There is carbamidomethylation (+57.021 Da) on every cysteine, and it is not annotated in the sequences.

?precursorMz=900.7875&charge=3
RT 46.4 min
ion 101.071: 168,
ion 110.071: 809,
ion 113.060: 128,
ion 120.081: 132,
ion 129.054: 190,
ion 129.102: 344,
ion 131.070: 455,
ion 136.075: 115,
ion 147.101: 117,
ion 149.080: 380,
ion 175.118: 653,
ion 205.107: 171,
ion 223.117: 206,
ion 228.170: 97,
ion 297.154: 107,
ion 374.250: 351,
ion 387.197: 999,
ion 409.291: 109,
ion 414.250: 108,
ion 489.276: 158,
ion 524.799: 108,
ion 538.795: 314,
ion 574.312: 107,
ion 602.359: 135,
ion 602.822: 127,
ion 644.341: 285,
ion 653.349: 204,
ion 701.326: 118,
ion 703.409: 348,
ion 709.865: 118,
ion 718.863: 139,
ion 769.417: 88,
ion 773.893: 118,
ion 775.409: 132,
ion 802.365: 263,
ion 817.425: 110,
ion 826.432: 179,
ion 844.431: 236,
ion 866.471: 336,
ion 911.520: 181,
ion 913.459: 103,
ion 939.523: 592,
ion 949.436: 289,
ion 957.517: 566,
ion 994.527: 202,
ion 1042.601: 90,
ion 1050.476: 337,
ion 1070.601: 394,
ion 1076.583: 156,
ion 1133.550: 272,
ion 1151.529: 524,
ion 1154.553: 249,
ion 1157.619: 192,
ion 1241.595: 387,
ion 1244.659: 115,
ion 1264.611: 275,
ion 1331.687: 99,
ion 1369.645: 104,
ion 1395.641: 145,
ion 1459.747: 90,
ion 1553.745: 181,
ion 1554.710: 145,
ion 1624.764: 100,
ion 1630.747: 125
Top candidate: GMTRPLSTLISSSQSCQYTLDAKR
Confidence in the match: 0.99
Monoisotopic mass: 2699.3371 Da; Error: +1.3 ppm; Intensity explained: 36%; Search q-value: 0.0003; Neutral mass: 2699.341 Da; Residues whose order the peaks leave open: G1-T8, A22-K23
Peak identities:
imm. Q	101.071
imm. Y	136.075
y1	175.118
y3	374.250
y4	489.276
y5	602.359
y6	703.409
b15^2	773.893
b8-18	826.432
b8	844.431
y7	866.471
b9	957.517
y8	994.527
a10	1042.601
b10	1070.601
y9	1154.553
b11	1157.619
y10	1241.595
b12	1244.659
b13	1331.687
y11	1369.645
b14	1459.747
y14	1630.747
Likely also present: IIRQEEGLHAGTMLTTFTAQDPDR [z=3] - y3 387.197, b6 769.417, y7 802.365, b8 939.523, y8 949.436, y9 1050.476, b9 1076.583, y10 1151.529, y11 1264.611, y15 1624.764

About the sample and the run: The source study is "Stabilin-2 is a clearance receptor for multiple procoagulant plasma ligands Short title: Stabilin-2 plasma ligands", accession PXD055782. The sample was sourced from Homo sapiens. Recorded for this sample: material: cultured cells incubated with human plasma; treatment: human plasma and biotin (TurboID proximity labeling); extract: streptavidin pull-down of biotinylated proteins. Peptides were produced with trypsin as the protease. Note that the data were acquired on Q Exactive with HCD fragmentation.